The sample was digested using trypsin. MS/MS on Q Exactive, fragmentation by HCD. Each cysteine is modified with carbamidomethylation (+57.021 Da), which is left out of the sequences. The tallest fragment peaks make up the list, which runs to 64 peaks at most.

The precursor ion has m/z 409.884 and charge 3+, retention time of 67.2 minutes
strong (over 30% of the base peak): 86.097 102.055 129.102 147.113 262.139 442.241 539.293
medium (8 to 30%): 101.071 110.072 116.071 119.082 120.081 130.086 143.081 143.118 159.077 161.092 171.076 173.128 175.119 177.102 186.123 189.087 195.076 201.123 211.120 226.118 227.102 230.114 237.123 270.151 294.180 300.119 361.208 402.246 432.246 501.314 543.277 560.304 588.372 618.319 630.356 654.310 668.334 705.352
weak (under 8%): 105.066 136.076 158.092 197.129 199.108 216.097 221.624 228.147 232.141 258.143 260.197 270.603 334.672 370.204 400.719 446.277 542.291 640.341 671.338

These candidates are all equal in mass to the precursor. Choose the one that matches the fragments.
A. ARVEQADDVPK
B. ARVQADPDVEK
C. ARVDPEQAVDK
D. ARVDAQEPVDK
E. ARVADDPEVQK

C; ARVDPEQAVDK. Number of matched b and y ions: 2 for A, 2 for B, 12 for C, 6 for D and 2 for E.

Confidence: 99%
Marked peaks:
m/z 101.071: immonium Q
m/z 102.055: immonium E
m/z 129.102: y1-H2O
m/z 130.086: y1-NH3
m/z 147.113: y1
m/z 211.120: b2-NH3
m/z 221.624: b4²⁺
m/z 228.147: b2
m/z 262.139: y2
m/z 270.151: b5²⁺
m/z 334.672: b6²⁺
m/z 361.208: y3
m/z 432.246: y4
m/z 442.241: b4
m/z 539.293: b5
m/z 542.291: y5-H2O
m/z 543.277: y5-NH3
m/z 560.304: y5
m/z 640.341: a6
m/z 668.334: b6
m/z 671.338: y6-H2O